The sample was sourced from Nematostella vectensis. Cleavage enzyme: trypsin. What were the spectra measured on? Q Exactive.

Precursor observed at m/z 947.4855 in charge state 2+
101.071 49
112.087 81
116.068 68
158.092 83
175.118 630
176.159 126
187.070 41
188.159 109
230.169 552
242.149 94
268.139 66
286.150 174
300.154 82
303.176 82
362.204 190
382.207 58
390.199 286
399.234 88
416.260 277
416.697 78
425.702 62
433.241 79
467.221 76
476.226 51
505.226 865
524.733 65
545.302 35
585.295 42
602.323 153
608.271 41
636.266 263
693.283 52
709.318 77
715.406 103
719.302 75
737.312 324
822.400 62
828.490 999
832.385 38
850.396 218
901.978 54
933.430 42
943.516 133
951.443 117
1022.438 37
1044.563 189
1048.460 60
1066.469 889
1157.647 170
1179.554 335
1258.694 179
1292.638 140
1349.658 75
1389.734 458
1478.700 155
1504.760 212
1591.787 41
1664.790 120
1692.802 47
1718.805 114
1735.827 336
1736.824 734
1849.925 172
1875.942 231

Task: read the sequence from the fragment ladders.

Precursor m/z 947.4855, charge 2+, neutral mass 1892.956 Da.

Reading from the C-terminal end, the y series starts at water plus a proton (19.018):
y1 175.118: +156.100 = R
y2 303.176: +128.058 = Q
y3 416.260: +113.084 = L/I
y4 545.302: +129.042 = E
y5 602.323: +57.021 = G
y6 715.406: +113.083 = L/I
y7 828.490: +113.084 = L/I
y8 943.516: +115.026 = D
y9 1044.563: +101.047 = T
y10 1157.647: +113.084 = L/I
y11 1258.694: +101.047 = T
y12 1389.734: +131.040 = M
y13 1504.760: +115.026 = D
Last y ion to MH+: 389.20 = C(+57.02) with the terminal +229.16

b fragments, read from the N-terminus, starting with one proton (1.007):
b1 390.199: +389.192 = C(+57.02) with the terminal +229.16
b2 505.226: +115.027 = D
b3 636.266: +131.040 = M
b4 737.312: +101.046 = T
b5 850.396: +113.084 = L/I
b6 951.443: +101.047 = T
b7 1066.469: +115.026 = D
b8 1179.554: +113.085 = L/I
b9 1292.638: +113.084 = L/I
b10 1349.658: +57.020 = G
b11 1478.700: +129.042 = E
b12 1591.787: +113.087 = L/I
Gap from the last b ion to MH+ - H2O: 284.17 = a gap that may be Q + R (this step gives no order)

Sequence matched: (tmt)-C(cam)DMTLTDLLGELQR (theoretical mass 1892.954 Da). The ladders do not distinguish L from I.

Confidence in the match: near certain, 99%
Peak identities:
175.118: y1
303.176: y2
416.260: y3
545.302: y4
602.323: y5
715.406: y6
828.490: y7
943.516: y8
1044.563: y9
1157.647: y10
1258.694: y11
1389.734: y12
1504.760: y13
390.199: b1
505.226: b2
636.266: b3
737.312: b4
850.396: b5
951.443: b6
1066.469: b7
1179.554: b8
1292.638: b9
1349.658: b10
1478.700: b11
1591.787: b12
158.092: y1-NH3
286.150: y2-NH3
399.234: y3-NH3
585.295: y5-NH3
719.302: b4-H2O
832.385: b5-H2O
933.430: b6-H2O
1048.460: b7-H2O
362.204: a1
608.271: a3
709.318: a4
822.400: a5
187.070: int. GE
242.149: int. LQ
300.154: int. LGE
101.071: imm(Q)
112.087: imm(R-NH3)
230.169: whole tag